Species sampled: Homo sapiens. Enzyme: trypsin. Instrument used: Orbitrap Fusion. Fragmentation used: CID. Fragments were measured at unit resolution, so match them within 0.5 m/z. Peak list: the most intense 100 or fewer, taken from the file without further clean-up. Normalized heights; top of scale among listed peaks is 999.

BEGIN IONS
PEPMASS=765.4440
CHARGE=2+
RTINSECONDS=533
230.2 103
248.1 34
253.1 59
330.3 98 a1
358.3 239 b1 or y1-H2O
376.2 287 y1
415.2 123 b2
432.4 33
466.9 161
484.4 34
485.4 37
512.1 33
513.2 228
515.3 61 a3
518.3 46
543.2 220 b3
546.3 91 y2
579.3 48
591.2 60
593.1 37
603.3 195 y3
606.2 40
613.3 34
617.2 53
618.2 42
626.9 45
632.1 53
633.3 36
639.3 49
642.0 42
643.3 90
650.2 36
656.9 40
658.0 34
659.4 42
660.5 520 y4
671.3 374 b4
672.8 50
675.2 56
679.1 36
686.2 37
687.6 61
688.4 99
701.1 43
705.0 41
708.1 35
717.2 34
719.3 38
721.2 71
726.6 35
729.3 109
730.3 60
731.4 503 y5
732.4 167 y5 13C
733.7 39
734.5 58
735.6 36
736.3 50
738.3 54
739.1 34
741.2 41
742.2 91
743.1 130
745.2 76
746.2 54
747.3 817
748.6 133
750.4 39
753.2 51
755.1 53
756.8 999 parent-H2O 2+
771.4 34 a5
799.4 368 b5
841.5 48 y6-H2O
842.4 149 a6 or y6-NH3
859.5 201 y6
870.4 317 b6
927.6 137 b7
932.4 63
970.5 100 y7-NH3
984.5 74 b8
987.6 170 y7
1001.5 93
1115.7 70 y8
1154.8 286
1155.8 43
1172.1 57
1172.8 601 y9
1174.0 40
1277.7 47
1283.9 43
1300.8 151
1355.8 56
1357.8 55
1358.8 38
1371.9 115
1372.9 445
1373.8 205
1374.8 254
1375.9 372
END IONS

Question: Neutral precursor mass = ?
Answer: 1528.873 Da; that is (m/z − 1.00728) times 2.

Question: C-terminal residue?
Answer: Residue: lysine (K).

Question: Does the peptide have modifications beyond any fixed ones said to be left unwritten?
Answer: Yes, report a TMT 6/10/11-plex tag on the N-terminus, acetylation on K9 and a TMT 6/10/11-plex tag on K10.

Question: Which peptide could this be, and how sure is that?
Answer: [TMT6plex]-QGQQQAGGK[Acetyl]K[TMT6plex] [confident]